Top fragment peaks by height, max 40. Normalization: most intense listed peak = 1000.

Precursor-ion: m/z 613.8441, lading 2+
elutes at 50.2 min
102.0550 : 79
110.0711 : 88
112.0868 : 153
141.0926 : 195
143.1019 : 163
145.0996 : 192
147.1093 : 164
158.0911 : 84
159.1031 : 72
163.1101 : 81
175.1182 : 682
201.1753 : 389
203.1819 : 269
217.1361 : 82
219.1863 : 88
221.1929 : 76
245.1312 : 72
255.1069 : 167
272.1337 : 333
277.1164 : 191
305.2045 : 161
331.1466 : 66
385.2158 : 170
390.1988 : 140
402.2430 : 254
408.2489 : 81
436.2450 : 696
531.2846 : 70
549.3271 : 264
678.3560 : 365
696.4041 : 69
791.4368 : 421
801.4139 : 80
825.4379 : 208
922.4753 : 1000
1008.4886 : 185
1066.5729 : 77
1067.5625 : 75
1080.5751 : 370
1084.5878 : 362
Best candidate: (itraq8)-MIFELNR
P(correct): 0.98
Monoisotopic mass: 1225.6796 Da
Intensity explained: 49%
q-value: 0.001
Measured neutral mass: 1225.674 Da
Peak assignments: 175.1182 = y1, 402.2430 = y3, 531.2846 = y4, 678.3560 = y5, 791.4368 = y6, 436.2450 = b1, 549.3271 = b2, 696.4041 = b3, 825.4379 = b4, 158.0911 = y1-17, 272.1337 = y2-17, 385.2158 = y3-17, 408.2489 = a1, 277.1164 = int(FE), 390.1988 = int(IFE), 102.0550 = imm. E, 112.0868 = imm. R-17

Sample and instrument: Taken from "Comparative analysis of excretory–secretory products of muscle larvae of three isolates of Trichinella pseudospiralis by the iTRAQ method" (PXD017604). The analysed material came from Trichinella pseudospiralis. Excretory-secretory products of muscle larvae from three geographic isolates of Trichinella pseudospiralis (Russia, USA, Australia) were compared by iTRAQ-based quantitative proteomics. Each isolate was labelled with two iTRAQ channels, and all six were pooled, so every run holds all isolates. Experimental condition: material: excretory-secretory products of muscle larvae; time: muscle larva stage; isolates mixed: USA, Australia, Russia (2 channels each). Protease used: trypsin. Acquired on Q Exactive.